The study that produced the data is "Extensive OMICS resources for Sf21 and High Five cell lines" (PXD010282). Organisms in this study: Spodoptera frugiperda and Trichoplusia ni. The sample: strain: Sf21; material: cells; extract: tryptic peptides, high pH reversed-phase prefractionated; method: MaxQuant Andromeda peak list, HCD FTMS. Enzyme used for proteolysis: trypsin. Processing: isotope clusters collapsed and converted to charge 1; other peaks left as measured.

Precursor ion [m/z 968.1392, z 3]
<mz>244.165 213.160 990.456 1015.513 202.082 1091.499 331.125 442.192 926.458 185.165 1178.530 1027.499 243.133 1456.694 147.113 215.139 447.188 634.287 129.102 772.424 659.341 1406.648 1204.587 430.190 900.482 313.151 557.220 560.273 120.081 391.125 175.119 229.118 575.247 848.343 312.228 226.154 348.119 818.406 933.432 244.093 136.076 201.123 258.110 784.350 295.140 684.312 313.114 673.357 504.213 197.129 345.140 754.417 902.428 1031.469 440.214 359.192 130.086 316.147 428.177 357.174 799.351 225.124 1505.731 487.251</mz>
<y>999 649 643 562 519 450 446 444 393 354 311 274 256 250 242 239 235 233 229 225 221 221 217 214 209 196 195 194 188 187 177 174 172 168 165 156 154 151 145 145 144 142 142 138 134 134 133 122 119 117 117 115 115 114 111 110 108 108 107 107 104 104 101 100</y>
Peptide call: VLVEW(+31.99)LQDPSQELELTGDALM(+15.99)QDPK
Est. probability: 0.85
Other candidates: another sequence or form [0.15]
Chemical formula: C126H200N30O46S | Theoretical neutral mass: 2901.3954 Da | Precursor error: +0.1 ppm | Explained intensity: 74% | Measured neutral mass: 2901.396 Da | Order not shown by the fragments: V1-L2, E4-W5, P9-E12, L13-E14, A19-L20
Peak identities: {"147.113": "y1", "244.165": "y2", "359.192": "y3", "487.251": "y4", "634.287": "y5", "818.406": "y7", "933.432": "y8", "990.456": "y9", "1091.499": "y10", "1204.587": "y11", "213.160": "b2", "312.228": "b3", "659.341": "b5", "772.424": "b6", "900.482": "b7", "1015.513": "b8", "1456.694": "b12", "129.102": "y1-H2O", "130.086": "y1-NH3", "226.154": "y2-H2O", "926.458": "y9-CH4SO", "1027.499": "y10-CH4SO", "754.417": "b6-H2O", "185.165": "a2", "197.129": "internal LT-H2O", "201.123": "internal VE-CO", "215.139": "internal LT", "225.124": "internal EL-H2O", "229.118": "internal VE", "243.133": "internal EL", "244.093": "internal QD", "258.110": "internal QE", "295.140": "internal PSQ-H2O", "313.151": "internal PSQ", "345.140": "internal SQE", "348.119": "internal EW(+31.99)", "357.174": "internal LQD", "391.125": "internal M(+15.99)QD", "428.177": "internal QDPS", "442.192": "internal PSQE", "447.188": "internal VEW(+31.99)", "504.213": "internal LM(+15.99)QD", "560.273": "internal LVEW(+31.99)", "575.247": "internal W(+31.99)LQD"}